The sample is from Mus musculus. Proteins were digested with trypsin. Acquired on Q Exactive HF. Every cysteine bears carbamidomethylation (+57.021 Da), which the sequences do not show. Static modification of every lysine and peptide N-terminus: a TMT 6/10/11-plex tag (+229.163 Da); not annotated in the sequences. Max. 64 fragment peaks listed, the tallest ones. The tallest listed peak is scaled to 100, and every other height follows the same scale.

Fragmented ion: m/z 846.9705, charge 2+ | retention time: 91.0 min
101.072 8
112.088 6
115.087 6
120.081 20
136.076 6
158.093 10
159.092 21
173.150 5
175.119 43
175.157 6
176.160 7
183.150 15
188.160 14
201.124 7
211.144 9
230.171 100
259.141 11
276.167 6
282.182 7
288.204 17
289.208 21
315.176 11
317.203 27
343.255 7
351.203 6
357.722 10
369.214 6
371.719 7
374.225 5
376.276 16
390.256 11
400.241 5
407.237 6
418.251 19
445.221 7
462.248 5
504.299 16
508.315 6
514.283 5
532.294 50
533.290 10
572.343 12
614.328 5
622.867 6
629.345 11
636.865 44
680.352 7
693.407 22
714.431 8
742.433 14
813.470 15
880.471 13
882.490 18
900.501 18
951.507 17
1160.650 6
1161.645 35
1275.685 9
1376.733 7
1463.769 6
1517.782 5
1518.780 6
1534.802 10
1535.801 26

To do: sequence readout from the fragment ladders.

At charge 2+, a precursor m/z of 846.9705 gives a neutral mass of 1691.926 Da.

For the y series, read from the C-terminus and start from water plus a proton (19.018):
y1 175.119: +156.101 = R
y2 276.167: +101.048 = T
y3 462.248: +186.081 = W
y4 533.290: +71.042 = A
y5 680.352: +147.062 = F
y7 880.471: +200.119 = perhaps L/I + S, or T + V (order unknown)
y8 951.507: +71.036 = A
y10 1161.645: +210.138 = perhaps L/I + P (order unknown)
y11 1275.685: +114.040 = N
y12 1376.733: +101.048 = T
Last y ion to MH+: 316.20 = S with the terminal +229.16

b ladder as read from the N-terminus, with a proton (1.007) as the base:
b1 317.203: +316.196 = S with the terminal +229.16
b2 418.251: +101.048 = T
b3 532.294: +114.043 = N
b4 629.345: +97.051 = P
b5 742.433: +113.088 = L/I
b6 813.470: +71.037 = A
b7 900.501: +87.031 = S
b9 1160.650: +260.149 = perhaps F + L/I (order unknown)

Joining the ladders at b 900.501 and y 680.352: 113.09 = L/I

The matched peptide reads STNPIASIFAWTR and has a calculated mass of 1691.920 Da. The steps do not tell L from I, so the letters chosen there are not shown by the ladders.

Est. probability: 99%
Explained peaks:
* 112.088 = imm(R-NH3)
* 120.081 = imm(F)
* 158.093 = y1-NH3
* 159.092 = imm(W)
* 175.119 = y1
* 183.150 = internal-PI-CO
* 201.124 = internal-SI
* 211.144 = internal-PI
* 230.171 = tag ion
* 259.141 = y2-NH3
* 276.167 = y2
* 282.182 = internal-PIA
* 289.208 = a1
* 317.203 = b1
* 369.214 = internal-PIAS
* 390.256 = a2
* 400.241 = b2-H2O
* 418.251 = b2
* 445.221 = y3-NH3
* 462.248 = y3
* 504.299 = a3
* 514.283 = b3-H2O
* 532.294 = b3
* 533.290 = y4
* 629.345 = b4
* 680.352 = y5
* 742.433 = b5
* 813.470 = b6
* 880.471 = y7
* 882.490 = b7-H2O
* 900.501 = b7
* 951.507 = y8
* 1160.650 = b9
* 1161.645 = y10
* 1275.685 = y11
* 1376.733 = y12